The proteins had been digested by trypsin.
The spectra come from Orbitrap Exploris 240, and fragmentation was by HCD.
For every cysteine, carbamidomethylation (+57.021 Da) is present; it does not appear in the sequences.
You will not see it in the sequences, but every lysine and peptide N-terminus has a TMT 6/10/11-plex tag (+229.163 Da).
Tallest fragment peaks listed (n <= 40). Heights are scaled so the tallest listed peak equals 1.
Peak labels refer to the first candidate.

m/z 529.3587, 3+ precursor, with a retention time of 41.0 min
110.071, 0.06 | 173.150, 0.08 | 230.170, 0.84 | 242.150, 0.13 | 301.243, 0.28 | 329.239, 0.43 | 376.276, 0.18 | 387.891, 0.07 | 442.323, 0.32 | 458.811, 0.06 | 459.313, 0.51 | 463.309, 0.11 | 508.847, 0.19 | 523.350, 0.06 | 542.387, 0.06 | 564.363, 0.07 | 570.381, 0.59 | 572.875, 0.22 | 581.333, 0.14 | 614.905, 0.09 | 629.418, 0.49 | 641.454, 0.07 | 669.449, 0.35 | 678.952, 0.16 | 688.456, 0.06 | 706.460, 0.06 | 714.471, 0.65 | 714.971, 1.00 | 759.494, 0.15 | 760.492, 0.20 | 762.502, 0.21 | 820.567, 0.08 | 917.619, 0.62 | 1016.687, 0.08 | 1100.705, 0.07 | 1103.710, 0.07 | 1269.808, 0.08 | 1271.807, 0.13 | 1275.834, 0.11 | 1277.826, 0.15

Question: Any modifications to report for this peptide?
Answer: No, there is none to report.

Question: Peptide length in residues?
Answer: The peptide is 8 residues long.

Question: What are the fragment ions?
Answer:
y1 +K 376.276
y3 +SK 820.567
y4 +P 917.619
y4(2+) 459.313
y5 +V 1016.687
y5(2+) 508.847
y6(2+) +Q 572.875
y7(2+) +I 629.418
b1 +V 329.239
b2 +I 442.323
b3 +Q 570.381
b4 +V 669.449
y6-NH3(2+) 564.363
a1 301.243
a3 542.387
a4 641.454
parent-H2O(3+) 523.350
int(IQ) 242.150
intact tag 230.170

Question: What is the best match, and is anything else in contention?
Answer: VIQVPSKK - almost certain, 99%

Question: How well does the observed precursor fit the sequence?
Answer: Against the calculated m/z of 529.3585, the error is +0.5 ppm.